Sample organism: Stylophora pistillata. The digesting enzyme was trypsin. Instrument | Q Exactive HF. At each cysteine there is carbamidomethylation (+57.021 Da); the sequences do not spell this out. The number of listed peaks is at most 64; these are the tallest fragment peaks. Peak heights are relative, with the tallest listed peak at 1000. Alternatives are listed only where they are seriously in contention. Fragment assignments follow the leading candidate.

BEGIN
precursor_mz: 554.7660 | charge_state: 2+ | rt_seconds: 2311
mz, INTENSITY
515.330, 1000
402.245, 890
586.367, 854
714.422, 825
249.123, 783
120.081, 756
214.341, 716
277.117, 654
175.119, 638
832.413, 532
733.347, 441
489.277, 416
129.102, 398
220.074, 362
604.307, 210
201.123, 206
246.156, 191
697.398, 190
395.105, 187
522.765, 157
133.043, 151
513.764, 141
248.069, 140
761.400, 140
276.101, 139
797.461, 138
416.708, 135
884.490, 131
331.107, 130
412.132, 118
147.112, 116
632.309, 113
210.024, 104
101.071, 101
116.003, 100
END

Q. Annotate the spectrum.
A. 101.071 [immonium Q], 133.043 [a1], 175.119 [y1], 220.074 [a2], 246.156 [y2], 248.069 [b2], 276.101 [int(M(ox)Q)], 331.107 [b3-CH4SO], 395.105 [b3], 402.245 [y4], 515.330 [y5], 522.765 [precursor-CH4SO(2+)], 586.367 [y6], 697.398 [y7-NH3], 714.422 [y7], 797.461 [y8-CH4SO], 884.490 [y9-CH4SO]

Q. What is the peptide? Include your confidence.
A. CSM(ox)QAIGVAR
Confidence: almost certain, 99%

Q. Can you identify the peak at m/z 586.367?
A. The ion y6 accounts for m/z 586.367: the last 6 residues (AIGVAR), charge 1+.